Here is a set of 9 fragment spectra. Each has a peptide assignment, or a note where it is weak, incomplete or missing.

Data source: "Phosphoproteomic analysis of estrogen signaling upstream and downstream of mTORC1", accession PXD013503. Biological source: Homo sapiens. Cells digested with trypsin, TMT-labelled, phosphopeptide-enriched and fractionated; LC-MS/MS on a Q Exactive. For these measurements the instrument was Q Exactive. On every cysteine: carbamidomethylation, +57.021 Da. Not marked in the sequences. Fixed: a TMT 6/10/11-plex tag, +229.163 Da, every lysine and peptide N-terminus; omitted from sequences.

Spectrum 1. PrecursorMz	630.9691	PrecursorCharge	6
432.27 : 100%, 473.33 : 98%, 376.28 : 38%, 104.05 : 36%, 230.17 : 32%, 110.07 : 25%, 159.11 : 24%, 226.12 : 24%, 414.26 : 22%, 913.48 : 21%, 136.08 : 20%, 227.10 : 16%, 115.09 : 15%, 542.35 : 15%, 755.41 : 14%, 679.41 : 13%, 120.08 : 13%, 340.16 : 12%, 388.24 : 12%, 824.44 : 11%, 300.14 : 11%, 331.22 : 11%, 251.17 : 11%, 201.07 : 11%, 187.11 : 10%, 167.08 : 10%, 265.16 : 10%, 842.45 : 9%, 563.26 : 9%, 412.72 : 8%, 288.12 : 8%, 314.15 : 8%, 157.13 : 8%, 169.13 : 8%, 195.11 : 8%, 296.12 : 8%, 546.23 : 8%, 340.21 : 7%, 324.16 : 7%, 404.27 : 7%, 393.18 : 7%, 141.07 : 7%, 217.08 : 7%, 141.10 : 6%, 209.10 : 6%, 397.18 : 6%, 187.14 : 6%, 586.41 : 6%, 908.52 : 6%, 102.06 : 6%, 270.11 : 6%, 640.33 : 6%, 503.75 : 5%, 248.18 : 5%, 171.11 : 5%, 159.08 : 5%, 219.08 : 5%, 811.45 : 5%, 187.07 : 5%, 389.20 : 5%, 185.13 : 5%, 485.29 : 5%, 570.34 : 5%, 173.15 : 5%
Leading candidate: no reliable match

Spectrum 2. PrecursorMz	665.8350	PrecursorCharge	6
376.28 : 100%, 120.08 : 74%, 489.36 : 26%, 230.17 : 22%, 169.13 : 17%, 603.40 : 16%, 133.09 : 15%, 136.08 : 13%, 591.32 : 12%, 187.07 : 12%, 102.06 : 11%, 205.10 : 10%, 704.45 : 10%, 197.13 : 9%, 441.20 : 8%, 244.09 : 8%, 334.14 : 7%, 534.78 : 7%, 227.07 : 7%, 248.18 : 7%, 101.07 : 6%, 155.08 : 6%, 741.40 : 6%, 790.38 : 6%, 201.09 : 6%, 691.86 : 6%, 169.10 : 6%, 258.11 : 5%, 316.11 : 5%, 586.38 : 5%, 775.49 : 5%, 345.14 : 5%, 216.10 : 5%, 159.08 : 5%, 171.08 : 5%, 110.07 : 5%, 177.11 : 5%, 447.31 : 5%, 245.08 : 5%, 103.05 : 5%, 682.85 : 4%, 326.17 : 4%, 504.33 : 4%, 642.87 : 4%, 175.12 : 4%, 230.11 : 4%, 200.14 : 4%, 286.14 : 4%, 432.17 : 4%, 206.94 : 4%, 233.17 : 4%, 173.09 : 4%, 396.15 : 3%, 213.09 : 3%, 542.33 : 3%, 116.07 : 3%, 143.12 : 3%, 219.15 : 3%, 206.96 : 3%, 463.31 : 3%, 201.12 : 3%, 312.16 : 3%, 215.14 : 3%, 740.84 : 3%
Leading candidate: no reliable match

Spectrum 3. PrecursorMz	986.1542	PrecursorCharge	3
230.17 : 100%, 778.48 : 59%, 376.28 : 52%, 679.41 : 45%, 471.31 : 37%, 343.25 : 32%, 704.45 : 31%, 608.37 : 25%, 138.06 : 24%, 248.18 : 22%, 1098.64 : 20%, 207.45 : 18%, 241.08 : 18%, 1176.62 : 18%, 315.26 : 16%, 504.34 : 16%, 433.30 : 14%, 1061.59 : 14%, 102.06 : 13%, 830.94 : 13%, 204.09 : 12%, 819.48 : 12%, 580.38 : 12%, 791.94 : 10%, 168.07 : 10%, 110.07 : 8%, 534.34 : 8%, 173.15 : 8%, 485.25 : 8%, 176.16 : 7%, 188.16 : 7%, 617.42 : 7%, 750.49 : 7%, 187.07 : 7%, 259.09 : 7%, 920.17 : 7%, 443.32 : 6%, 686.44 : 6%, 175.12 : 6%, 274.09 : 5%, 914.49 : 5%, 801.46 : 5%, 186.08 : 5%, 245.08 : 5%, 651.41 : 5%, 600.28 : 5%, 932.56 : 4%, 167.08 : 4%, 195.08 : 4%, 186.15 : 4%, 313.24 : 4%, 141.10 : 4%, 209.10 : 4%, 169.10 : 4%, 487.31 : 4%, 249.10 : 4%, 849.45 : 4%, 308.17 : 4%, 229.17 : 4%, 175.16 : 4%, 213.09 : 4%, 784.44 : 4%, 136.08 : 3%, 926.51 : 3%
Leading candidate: not identified

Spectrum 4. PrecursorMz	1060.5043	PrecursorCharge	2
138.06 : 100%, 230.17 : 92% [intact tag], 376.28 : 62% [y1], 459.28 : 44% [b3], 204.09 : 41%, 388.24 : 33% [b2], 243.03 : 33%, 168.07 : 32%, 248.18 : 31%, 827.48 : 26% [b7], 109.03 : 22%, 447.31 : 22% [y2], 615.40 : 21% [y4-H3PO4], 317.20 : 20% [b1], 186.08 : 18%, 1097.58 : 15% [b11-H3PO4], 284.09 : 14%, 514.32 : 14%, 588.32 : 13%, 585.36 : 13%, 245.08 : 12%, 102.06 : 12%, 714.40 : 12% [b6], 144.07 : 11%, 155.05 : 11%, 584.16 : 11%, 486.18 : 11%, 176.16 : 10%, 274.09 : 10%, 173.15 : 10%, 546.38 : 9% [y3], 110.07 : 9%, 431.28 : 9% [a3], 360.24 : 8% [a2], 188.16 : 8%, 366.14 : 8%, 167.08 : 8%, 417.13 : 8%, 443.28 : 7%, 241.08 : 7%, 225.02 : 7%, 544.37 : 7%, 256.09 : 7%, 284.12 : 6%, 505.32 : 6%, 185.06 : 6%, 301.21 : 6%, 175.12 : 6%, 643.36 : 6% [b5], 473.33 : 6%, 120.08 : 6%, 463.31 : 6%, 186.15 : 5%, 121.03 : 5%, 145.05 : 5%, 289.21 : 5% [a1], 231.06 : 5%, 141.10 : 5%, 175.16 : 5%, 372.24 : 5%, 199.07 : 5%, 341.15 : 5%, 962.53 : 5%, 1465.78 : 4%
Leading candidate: SAAPSALGSGS(ph)PDS(ph)VAK (more likely than not, 65%) / SAAPSALGS(ph)GSPDS(ph)VAK (less likely, 30%)
These differ only in where the modification sits.

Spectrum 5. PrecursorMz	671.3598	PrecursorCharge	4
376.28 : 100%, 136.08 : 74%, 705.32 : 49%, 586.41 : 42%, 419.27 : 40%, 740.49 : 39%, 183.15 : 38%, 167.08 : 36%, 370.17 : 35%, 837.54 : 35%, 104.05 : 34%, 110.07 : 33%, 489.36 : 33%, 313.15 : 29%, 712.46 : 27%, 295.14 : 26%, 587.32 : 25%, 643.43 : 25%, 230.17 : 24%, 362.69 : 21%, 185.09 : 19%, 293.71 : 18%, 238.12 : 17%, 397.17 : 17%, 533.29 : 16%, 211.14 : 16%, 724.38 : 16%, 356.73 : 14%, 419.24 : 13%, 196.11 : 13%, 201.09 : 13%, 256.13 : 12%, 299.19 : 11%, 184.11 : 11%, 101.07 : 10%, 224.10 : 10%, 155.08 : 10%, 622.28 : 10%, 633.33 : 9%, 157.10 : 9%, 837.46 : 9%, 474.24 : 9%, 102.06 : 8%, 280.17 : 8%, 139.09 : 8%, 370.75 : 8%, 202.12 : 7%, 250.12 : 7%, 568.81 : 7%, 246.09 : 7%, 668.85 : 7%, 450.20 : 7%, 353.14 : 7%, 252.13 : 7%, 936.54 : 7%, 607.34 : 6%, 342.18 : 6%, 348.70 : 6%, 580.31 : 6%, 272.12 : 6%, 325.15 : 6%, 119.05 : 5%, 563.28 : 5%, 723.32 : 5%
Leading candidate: unknown

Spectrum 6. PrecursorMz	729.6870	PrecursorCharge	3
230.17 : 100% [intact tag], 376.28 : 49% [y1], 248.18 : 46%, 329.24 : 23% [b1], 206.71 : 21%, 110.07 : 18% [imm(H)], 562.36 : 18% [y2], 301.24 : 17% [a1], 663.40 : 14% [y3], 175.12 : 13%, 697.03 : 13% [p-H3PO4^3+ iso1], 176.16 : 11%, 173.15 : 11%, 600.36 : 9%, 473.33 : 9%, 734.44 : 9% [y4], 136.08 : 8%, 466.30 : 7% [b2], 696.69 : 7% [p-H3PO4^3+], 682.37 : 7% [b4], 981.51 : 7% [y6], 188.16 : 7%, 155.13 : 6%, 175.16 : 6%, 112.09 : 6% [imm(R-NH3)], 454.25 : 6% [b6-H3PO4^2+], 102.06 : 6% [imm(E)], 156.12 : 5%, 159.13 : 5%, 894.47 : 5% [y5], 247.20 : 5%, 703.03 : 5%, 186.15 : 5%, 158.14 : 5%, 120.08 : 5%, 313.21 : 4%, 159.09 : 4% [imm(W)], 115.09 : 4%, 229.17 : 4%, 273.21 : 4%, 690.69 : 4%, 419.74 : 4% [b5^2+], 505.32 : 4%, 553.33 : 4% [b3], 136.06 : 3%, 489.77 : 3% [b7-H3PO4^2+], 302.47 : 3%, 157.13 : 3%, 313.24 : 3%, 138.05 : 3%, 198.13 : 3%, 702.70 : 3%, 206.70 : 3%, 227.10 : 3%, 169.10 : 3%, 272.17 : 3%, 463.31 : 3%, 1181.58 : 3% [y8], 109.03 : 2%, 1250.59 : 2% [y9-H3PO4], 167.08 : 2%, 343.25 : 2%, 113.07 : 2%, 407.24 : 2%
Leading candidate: VHSERS(ph)AESCATWK at M+1 (almost certain, 99%)
Molecular formula: C84[13C]8H147N24[15N]2O31PS | Monoisotopic mass: 2185.0393 Da | Cleavages seen: 12 of 13

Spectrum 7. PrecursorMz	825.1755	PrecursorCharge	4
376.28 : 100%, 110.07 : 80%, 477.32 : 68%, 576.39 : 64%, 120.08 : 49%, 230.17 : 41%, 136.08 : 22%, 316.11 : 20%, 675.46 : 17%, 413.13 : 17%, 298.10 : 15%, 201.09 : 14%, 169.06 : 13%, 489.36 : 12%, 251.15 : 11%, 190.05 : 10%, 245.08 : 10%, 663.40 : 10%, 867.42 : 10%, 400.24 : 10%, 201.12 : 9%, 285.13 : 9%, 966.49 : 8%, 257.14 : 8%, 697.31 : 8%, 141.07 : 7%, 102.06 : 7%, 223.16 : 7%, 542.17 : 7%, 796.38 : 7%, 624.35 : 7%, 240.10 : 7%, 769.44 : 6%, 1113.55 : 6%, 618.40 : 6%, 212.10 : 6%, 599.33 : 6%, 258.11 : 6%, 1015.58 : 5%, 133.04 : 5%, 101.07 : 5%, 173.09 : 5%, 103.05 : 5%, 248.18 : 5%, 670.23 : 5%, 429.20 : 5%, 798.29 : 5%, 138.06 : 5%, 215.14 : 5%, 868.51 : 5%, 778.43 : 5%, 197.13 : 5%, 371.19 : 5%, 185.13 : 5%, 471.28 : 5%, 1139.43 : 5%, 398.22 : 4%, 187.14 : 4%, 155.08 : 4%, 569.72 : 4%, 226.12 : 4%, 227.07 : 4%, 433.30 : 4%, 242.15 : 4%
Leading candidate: no reliable match

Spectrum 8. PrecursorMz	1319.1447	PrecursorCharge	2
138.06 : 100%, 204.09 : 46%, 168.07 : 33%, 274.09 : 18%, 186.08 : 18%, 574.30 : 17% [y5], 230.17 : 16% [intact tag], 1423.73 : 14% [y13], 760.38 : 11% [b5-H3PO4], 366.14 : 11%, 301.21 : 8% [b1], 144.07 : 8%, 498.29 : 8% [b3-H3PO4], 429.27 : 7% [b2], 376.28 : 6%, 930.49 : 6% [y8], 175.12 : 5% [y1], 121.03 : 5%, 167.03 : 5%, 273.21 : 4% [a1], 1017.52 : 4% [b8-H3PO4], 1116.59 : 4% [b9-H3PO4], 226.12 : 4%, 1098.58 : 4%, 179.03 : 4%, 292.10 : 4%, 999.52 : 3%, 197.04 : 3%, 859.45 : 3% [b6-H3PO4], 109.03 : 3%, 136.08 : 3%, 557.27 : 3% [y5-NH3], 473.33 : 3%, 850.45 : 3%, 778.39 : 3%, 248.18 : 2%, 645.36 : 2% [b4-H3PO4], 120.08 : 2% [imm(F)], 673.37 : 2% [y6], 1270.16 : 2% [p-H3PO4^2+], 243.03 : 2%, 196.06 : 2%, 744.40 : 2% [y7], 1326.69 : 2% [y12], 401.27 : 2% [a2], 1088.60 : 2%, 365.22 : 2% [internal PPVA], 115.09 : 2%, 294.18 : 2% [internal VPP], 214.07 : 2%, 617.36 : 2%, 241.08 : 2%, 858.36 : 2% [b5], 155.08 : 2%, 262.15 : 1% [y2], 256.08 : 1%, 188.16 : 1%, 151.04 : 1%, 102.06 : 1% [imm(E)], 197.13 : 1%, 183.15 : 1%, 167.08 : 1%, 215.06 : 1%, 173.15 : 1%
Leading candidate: AQS(ph)FDVASVPPVAEWAVPQSSR (almost certain, 98%)
Molecular formula: C112[13C]4H179N29[15N]O38P | Monoisotopic mass: 2636.2839 Da | Precursor error: -3.4 ppm | Cleavages seen: 11 of 21

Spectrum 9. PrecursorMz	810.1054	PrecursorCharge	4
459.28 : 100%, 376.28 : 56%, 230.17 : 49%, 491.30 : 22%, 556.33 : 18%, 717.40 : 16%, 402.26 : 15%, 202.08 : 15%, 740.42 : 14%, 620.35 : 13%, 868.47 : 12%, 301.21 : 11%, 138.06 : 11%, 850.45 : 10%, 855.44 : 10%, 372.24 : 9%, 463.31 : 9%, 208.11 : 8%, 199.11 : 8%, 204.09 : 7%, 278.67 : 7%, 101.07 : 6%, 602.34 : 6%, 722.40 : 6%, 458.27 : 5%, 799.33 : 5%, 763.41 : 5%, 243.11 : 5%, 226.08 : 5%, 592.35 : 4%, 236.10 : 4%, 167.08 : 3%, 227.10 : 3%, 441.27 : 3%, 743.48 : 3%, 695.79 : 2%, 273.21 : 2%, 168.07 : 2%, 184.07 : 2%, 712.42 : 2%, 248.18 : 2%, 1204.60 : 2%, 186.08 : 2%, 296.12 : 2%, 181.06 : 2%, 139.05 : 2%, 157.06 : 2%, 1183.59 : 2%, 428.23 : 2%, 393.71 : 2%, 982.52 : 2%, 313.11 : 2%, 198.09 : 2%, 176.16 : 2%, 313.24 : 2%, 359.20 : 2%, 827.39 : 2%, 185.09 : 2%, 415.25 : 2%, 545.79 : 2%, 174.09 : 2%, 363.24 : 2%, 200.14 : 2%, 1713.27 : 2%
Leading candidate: none found